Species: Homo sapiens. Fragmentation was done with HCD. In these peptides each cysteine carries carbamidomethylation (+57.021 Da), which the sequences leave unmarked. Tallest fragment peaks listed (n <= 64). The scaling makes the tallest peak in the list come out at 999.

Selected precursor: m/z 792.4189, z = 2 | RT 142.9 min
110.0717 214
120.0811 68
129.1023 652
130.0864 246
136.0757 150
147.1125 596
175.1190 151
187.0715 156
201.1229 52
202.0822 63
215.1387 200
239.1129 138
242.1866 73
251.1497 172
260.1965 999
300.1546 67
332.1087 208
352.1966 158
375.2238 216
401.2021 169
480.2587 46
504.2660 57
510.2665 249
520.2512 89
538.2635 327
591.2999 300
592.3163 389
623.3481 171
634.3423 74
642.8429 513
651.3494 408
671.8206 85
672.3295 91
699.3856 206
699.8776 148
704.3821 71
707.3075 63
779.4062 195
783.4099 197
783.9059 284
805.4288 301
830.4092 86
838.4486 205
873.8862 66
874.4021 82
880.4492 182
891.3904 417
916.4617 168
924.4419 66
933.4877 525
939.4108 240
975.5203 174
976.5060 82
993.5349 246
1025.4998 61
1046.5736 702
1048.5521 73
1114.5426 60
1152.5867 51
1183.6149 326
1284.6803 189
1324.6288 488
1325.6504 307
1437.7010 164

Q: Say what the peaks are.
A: y1 +K at 147.11, y2 +L at 260.20, y3 +D at 375.22, y4 +E at 504.27, y5 +S at 591.30, y6 +I at 704.38, y7 +T at 805.43, y8 +Q at 933.49, y9 +L at 1046.57, y10^2+ +H at 592.32, y11 +T at 1284.68, y11^2+ at 642.84, y12^2+ +I at 699.39, b2 +GE at 187.07, b3 +I at 300.15, b4 +T at 401.20, b5 +H at 538.26, b6 +L at 651.35, b7 +Q at 779.41, b8 +T at 880.45, b9 +I at 993.53, b12 +SED at 1324.63, y1-H2O at 129.10, y1-NH3 at 130.09, y2-H2O at 242.19, y8-NH3 at 916.46, b5-H2O at 520.25, b9-H2O at 975.52, b9-NH3 at 976.51, a5 at 510.27, a6 at 623.35, precursor-H2O^2+ at 783.41, precursor-NH3^2+ at 783.91, internal-IS at 201.12, internal-IT at 215.14, internal-TH at 239.11, internal-HL at 251.15, internal-SED at 332.11, internal-ITH at 352.20, internal-THLQ at 480.26, H immonium at 110.07

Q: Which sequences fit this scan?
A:
1. GEITHLQTISEDLK (0.99)